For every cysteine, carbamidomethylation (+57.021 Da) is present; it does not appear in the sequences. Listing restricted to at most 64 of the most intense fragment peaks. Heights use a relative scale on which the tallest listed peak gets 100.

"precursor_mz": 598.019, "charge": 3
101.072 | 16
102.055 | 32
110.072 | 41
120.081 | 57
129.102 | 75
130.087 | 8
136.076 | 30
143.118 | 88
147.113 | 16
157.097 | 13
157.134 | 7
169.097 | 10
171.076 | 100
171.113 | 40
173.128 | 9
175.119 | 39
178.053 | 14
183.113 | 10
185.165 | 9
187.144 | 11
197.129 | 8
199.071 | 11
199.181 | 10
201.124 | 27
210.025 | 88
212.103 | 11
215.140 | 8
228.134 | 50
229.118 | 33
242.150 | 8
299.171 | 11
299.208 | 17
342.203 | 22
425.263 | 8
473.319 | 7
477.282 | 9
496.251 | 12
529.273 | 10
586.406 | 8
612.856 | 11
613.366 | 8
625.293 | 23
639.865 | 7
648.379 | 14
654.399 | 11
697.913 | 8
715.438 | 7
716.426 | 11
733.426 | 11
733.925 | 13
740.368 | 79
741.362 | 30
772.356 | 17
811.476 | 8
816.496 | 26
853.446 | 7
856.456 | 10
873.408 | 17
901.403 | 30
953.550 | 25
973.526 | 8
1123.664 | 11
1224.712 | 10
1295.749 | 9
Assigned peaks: y1 +R 175.12, y4 +GKI 473.32, y5 +L 586.41, y6 +E 715.44, y7 +T 816.50, y8 +H 953.55, y8(2+) 477.28, y10 +GL 1123.66, y11 +T 1224.71, y11(2+) 612.86, y12 +A 1295.75, y12(2+) 648.38, y13(2+) +V 697.91, y14(2+) +A 733.43, y16(2+) +GV 811.48, b2 +AV 171.11, b3 +G 228.13, y12-17(2+) 639.87, a2 143.12, int(AVA) 242.15, int(LGK) 299.21, imm(E) 102.06, imm(H) 110.07, y14(2+) M+1 733.93
Proposed peptide: AVGVAVATGLHTELGKIR, 0.99
Modifications: none; Elemental formula: C79H138N24O23; Explained intensity: 36%; Protein match: Sarcoplasmic/endoplasmic reticulum calcium ATPase 3 (ATP2A3, Q93084); Observed mass: 1791.035 Da

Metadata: Sample organism: Homo sapiens. Sample conditions: material: peripheral blood mononuclear cells; treatment: inflammatory stimulation plus dexamethasone; extract: cytoplasmic proteins. Protein digestion was performed with trypsin. Fragmentation method: HCD.